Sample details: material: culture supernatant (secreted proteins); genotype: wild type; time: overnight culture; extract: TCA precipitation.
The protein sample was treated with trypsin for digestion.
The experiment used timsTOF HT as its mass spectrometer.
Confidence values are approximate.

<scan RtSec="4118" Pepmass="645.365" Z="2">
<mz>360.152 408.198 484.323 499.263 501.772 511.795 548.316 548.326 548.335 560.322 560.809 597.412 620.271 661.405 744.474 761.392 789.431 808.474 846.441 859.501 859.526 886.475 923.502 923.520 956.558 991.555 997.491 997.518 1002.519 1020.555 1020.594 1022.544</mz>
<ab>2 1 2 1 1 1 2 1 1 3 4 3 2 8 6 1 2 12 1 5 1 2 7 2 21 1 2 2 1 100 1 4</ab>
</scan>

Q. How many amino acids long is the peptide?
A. Length: 11 residues.

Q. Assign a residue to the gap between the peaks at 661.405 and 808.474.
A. The separation is 147.069, consistent with phenylalanine (F) at residue mass 147.068.

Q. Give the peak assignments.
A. 548.33 = y4; 661.41 = y5; 808.47 = y6; 923.50 = y7; 1020.56 = y8; 484.32 = y4-CH4SO; 597.41 = y5-CH4SO; 744.47 = y6-CH4SO; 859.50 = y7-CH4SO; 956.56 = y8-CH4SO; 501.77 = y8-H2O++; 360.15 = internal PDF; 408.20 = internal FLM(+15.99); 620.27 = internal PDFLM(+15.99)

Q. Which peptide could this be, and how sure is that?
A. GIVPDFLM(+15.99)LLR, probability 99%

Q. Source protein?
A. Chaperone protein HtpG (htpG, A0A3M7TIL3), residues 315 to 325.

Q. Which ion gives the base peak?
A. m/z 1020.555 represents y8, namely the last 8 residues (PDFLMLLR), charge 1+.

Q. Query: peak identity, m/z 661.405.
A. You are looking at y5 at m/z 661.405, which corresponds to the last 5 residues (LMLLR), charge 1+.

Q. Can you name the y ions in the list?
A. y4, y5, y6, y7 and y8.